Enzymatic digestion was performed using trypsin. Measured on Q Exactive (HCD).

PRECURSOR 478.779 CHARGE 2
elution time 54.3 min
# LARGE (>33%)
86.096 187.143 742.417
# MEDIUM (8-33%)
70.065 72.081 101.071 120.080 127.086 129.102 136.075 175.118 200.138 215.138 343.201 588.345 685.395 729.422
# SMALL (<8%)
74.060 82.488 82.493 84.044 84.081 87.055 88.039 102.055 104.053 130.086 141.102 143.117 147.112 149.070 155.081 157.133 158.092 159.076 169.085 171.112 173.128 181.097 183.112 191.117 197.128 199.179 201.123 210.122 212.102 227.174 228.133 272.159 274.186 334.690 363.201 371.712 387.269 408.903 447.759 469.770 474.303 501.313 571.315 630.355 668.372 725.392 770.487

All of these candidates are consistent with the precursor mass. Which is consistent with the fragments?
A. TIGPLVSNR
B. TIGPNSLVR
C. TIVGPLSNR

Candidate B, TIGPNSLVR. Matched b and y ions stand at 8 for A, 11 for B and 4 for C.

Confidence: 99%
Annotated peaks: 175.12 -> y1 | 274.19 -> y2 | 387.27 -> y3 | 474.30 -> y4 | 588.35 -> y5 | 685.40 -> y6 | 343.20 -> y6++ | 742.42 -> y7 | 371.71 -> y7++ | 215.14 -> b2 | 272.16 -> b3 | 158.09 -> y1-NH3 | 571.32 -> y5-NH3 | 668.37 -> y6-NH3 | 334.69 -> y6-NH3++ | 725.39 -> y7-NH3 | 363.20 -> y7-NH3++ | 197.13 -> b2-H2O | 74.06 -> a1 | 187.14 -> a2 | 469.77 -> precursor-H2O++ | 127.09 -> int GP-CO | 143.12 -> int IG-CO | 155.08 -> int GP | 171.11 -> int IG | 173.13 -> int SL-CO | 183.11 -> int SL-H2O | 201.12 -> int SL | 212.10 -> int PN | 70.07 -> imm. P | 72.08 -> imm. V | 86.10 -> imm. L/I | 87.06 -> imm. N